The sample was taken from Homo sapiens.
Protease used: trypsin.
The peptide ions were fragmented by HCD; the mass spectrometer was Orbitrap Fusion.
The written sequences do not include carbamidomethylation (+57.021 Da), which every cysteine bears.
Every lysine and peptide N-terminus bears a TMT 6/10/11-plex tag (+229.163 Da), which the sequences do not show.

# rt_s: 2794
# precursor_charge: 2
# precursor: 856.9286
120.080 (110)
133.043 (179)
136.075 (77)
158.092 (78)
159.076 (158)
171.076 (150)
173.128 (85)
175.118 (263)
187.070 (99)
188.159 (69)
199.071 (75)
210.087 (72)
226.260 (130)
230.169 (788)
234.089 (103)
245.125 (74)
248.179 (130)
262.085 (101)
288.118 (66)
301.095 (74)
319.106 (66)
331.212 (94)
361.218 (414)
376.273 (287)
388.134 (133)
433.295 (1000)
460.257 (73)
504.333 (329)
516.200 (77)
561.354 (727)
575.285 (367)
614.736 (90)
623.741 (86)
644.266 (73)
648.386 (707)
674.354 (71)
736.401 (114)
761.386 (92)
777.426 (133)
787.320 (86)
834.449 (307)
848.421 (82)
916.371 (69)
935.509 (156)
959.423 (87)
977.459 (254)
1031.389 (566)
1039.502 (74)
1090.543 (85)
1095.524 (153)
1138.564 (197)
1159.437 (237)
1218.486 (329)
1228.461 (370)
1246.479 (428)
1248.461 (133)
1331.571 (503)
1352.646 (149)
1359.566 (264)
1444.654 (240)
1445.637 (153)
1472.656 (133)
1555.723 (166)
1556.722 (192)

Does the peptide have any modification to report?
No reportable modification.

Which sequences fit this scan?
{"TEDVSSEIFDVSR": "confident"}

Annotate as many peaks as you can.
120.080 → imm(F)
158.092 → y1-NH3+
175.118 → y1+
230.169 → tag ion
245.125 → y2-NH3+
361.218 → y3+
460.257 → b2+
575.285 → b3+
674.354 → b4+
736.401 → y6+
761.386 → b5+
848.421 → b6+
977.459 → b7+
1039.502 → y9+
1090.543 → b8+
1138.564 → y10+
1352.646 → b10+

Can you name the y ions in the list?
y1, y3, y6, y9 and y10.

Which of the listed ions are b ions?
b2, b3, b4, b5, b6, b7, b8 and b10.